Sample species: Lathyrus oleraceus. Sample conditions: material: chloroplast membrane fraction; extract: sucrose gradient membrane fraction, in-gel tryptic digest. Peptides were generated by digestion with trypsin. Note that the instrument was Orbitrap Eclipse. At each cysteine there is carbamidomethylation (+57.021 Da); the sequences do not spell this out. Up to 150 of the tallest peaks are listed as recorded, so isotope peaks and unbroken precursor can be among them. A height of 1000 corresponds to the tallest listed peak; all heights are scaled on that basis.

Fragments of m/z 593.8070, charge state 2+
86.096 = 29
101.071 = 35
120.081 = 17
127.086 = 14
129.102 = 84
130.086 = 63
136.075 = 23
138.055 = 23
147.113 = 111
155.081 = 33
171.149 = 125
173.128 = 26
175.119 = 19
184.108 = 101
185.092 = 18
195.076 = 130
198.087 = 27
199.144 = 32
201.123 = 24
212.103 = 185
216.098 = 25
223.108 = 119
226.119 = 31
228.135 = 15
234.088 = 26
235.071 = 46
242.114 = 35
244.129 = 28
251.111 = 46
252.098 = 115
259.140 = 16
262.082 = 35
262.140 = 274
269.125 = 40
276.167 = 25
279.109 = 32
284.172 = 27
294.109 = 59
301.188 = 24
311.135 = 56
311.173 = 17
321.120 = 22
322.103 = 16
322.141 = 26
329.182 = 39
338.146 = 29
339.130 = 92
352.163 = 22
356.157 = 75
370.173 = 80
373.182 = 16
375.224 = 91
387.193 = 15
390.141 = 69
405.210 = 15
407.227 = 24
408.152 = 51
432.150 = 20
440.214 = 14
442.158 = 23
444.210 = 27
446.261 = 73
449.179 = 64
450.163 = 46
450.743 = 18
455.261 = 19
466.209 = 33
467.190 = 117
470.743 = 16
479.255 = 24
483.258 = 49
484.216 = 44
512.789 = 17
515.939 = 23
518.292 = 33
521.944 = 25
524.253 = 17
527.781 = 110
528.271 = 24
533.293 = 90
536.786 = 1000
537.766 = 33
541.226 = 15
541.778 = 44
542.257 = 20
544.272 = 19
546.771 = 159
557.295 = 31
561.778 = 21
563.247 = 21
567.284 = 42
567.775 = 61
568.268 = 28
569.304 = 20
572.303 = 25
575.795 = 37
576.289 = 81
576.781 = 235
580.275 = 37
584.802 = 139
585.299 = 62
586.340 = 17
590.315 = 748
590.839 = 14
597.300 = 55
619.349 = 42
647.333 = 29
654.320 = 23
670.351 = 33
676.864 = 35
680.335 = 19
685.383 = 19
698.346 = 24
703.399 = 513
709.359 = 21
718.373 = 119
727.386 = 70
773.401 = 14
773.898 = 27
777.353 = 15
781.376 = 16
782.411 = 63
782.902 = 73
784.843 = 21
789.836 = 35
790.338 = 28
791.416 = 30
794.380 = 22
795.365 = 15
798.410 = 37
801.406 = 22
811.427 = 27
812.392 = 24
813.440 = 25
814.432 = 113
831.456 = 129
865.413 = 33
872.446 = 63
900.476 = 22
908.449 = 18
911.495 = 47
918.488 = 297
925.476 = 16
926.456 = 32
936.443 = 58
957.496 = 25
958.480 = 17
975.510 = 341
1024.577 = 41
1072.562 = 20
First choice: NPGSQIGSAIDK
ID confidence: confident
Formula: C49H83N15O19
Calculated monoisotopic mass: 1185.5990 Da
Error: +0.4 ppm
Bonds covered: 11 of 11
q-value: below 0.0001
Order taken from the database: none
Labelled peaks:
m/z 147.113: y1+ +K
m/z 262.140: y2+ +D
m/z 375.224: y3+ +I
m/z 446.261: y4+ +A
m/z 533.293: y5+ +S
m/z 590.315: y6+ +G
m/z 703.399: y7+ +I
m/z 831.456: y8+ +Q
m/z 918.488: y9+ +S
m/z 975.510: y10+ +G
m/z 1072.562: y11+ +P
m/z 536.786: y11++
m/z 212.103: b2+ +NP
m/z 269.125: b3+ +G
m/z 356.157: b4+ +S
m/z 484.216: b5+ +Q
m/z 597.300: b6+ +I
m/z 654.320: b7+ +G
m/z 812.392: b9+ +SA
m/z 925.476: b10+ +I
m/z 129.102: y1-H2O+
m/z 130.086: y1-NH3+
m/z 244.129: y2-H2O+
m/z 572.303: y6-H2O+
m/z 685.383: y7-H2O+
m/z 813.440: y8-H2O+
m/z 814.432: y8-NH3+
m/z 407.227: y8-H2O++
m/z 900.476: y9-H2O+
m/z 450.743: y9-H2O++
m/z 957.496: y10-H2O+
m/z 958.480: y10-NH3+
m/z 479.255: y10-H2O++
m/z 527.781: y11-H2O++
m/z 528.271: y11-NH3++
m/z 195.076: b2-NH3+
m/z 251.111: b3-H2O+
m/z 252.098: b3-NH3+
m/z 338.146: b4-H2O+
m/z 339.130: b4-NH3+
m/z 466.209: b5-H2O+
m/z 467.190: b5-NH3+
m/z 580.275: b6-NH3+
m/z 794.380: b9-H2O+
m/z 795.365: b9-NH3+
m/z 908.449: b10-NH3+
m/z 184.108: a2+
m/z 569.304: a6+
m/z 584.802: precursor-H2O++
m/z 127.086: internal PG-CO
m/z 155.081: internal PG
m/z 198.087: internal SQ-H2O
m/z 216.098: internal SQ
m/z 242.114: internal PGS
m/z 311.173: internal SQI-H2O
m/z 329.182: internal SQI
m/z 370.173: internal PGSQ
m/z 483.258: internal PGSQI
m/z 86.096: Imm-L/I
m/z 101.071: Imm-Q
m/z 585.299: precursor-H2O++ M+1